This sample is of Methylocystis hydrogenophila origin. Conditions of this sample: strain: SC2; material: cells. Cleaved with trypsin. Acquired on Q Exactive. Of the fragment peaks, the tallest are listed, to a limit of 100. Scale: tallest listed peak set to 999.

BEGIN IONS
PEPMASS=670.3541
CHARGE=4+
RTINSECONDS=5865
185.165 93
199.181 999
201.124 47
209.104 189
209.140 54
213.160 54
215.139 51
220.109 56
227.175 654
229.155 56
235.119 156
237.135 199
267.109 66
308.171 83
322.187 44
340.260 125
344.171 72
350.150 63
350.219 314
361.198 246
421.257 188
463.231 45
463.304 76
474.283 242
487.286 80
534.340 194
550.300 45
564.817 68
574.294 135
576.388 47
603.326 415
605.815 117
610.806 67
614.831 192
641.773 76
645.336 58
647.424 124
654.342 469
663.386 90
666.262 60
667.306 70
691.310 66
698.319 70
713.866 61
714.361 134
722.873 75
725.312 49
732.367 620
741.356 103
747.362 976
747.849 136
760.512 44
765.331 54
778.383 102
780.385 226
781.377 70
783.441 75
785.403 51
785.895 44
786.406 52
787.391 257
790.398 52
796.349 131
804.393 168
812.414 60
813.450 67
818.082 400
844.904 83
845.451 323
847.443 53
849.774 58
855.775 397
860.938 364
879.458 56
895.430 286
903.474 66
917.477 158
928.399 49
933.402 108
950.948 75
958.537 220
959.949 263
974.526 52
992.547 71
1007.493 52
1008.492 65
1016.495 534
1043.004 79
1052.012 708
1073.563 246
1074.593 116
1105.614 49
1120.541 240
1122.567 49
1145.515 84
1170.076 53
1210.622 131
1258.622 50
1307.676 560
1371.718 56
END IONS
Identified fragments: {"361.198": "y2 +WR", "474.283": "y3 +I", "603.326": "y4 +E", "732.367": "y5 +E", "845.451": "y6 +L", "958.537": "y7 +L", "1073.563": "y8 +D", "1210.622": "y9 +H", "605.815": "y9^2", "1307.676": "y10 +P", "654.342": "y10^2", "722.873": "y11^2 +H", "787.391": "y12^2 +E", "844.904": "y13^2 +D", "895.430": "y14^2 +T", "959.949": "y15^2 +E", "1016.495": "y16^2 +L", "1052.012": "y17^2 +A", "1120.541": "y18^2 +H", "747.362": "y18^3", "1170.076": "y19^2 +V", "780.385": "y19^3", "818.082": "y20^3 +I", "855.775": "y21^3 +L", "227.175": "b2 +IL", "340.260": "b3 +I", "576.388": "b5 +VH", "647.424": "b6 +A", "760.512": "b7 +L", "1371.718": "b12", "860.938": "b15^2 +PHD", "574.294": "b15^3", "917.477": "b16^2 +L", "344.171": "y2-NH3", "714.361": "y5-H2O", "645.336": "y10-H2O^2", "713.866": "y11-H2O^2", "778.383": "y12-H2O^2", "950.948": "y15-H2O^2", "1007.493": "y16-H2O^2", "1043.004": "y17-H2O^2", "199.181": "a2", "185.165": "internal IV-CO", "209.104": "internal HA", "209.140": "internal VH-CO", "213.160": "internal IV", "235.119": "internal HP", "237.135": "internal VH", "267.109": "internal EH", "308.171": "internal VHA", "322.187": "internal HAL", "350.219": "internal IVH", "421.257": "internal IVHA", "463.231": "internal PHDL", "463.304": "internal LIVH"}
Assignment: ILIVHALETDEHPHDLLEEIWR
Confidence in the match: 99%
Could also be: n/a
PTMs: none | Molecular formula: C122H188N32O36 | Theoretical neutral mass: 2677.3864 Da | Precursor error: +0.3 ppm | Explained intensity: 79% | Bonds covered: 20 of 21 | Protein: Class I SAM-dependent methyltransferase (F7D13_12345, A0ABX6EL80) | Position in protein: 102-123 | Measured neutral mass: 2677.387 Da | Order taken from the database: W21-R22